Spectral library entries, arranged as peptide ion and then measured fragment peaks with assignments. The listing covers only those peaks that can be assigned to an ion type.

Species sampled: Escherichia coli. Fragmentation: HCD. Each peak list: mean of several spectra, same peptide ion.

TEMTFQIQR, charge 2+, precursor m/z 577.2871
84.045 ... 18 (E-H2O immonium),
86.097 ... 100 (L/I immonium),
101.071 ... 16 (Q immonium),
102.055 ... 13 (E immonium),
104.053 ... 22 (M immonium),
120.081 ... 36 (F immonium),
175.119 ... 36 (y1),
203.103 ... 66 (a2),
205.099 ... 10 (internal-MT-CO),
231.098 ... 69 (b2),
233.096 ... 8 (internal-MT),
249.124 ... 5 (internal-TF),
303.177 ... 10 (y2),
362.140 ... 5 (b3),
416.262 ... 11 (y3),
544.321 ... 18 (y4),
691.390 ... 33 (y5),
774.425 ... 6 (y6-H2O),
792.437 ... 45 (y6),
905.465 ... 5 (y7-H2O),
923.477 ... 61 (y7)
Assignment confidence: 99%

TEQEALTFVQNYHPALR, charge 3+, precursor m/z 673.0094
175.119 ... 31 (y1),
203.103 ... 62 (a2),
213.087 ... 14 (b2-H2O),
231.097 ... 36 (b2),
329.145 ... 16 (internal-QEA),
456.293 ... 100 (y4),
491.251 ... 17 (y8-NH3²⁺),
549.297 ... 18 (y9²⁺),
593.354 ... 39 (y5),
622.830 ... 16 (y10²⁺),
756.415 ... 26 (y6),
870.460 ... 47 (y7),
981.492 ... 15 (y8-NH3),
998.521 ... 64 (y8),
1097.586 ... 33 (y9),
1244.656 ... 21 (y10),
1345.701 ... 16 (y11)
Assignment confidence: 99%

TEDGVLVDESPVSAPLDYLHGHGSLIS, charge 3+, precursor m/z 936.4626
197.129 ... 24 (internal-PV),
201.123 ... 8 (y2-H2O),
203.102 ... 47 (a2),
213.087 ... 10 (b2-H2O),
215.103 ... 10 (internal-VD),
217.082 ... 8 (internal-ES),
231.097 ... 45 (b2),
270.181 ... 13 (internal-GVL),
272.124 ... 55 (internal-DGV),
314.098 ... 8 (internal-DES-H2O),
326.170 ... 21 (internal-PLD),
332.108 ... 21 (internal-DES),
346.124 ... 27 (b3),
385.134 ... 16 (b4-H2O),
385.211 ... 11 (internal-DGVL),
403.145 ... 37 (b4),
474.219 ... 46 (a5),
484.204 ... 43 (b5-H2O),
502.214 ... 31 (b5),
587.305 ... 16 (a6),
597.290 ... 31 (b6-H2O),
615.302 ... 18 (b6),
696.348 ... 11 (b7-H2O),
704.865 ... 10 (y13²⁺),
807.411 ... 29 (y8),
872.945 ... 9 (y17-H2O²⁺),
881.961 ... 31 (y17²⁺),
920.484 ... 12 (y9),
1047.505 ... 8 (y20²⁺),
1083.552 ... 15 (y10),
1198.586 ... 12 (y11),
1390.716 ... 8 (y13-H2O),
1408.724 ... 100 (y13),
1461.736 ... 10 (y14-H2O),
1479.756 ... 17 (y14),
1566.792 ... 29 (y15),
1762.897 ... 14 (y17)
Assignment confidence: 99%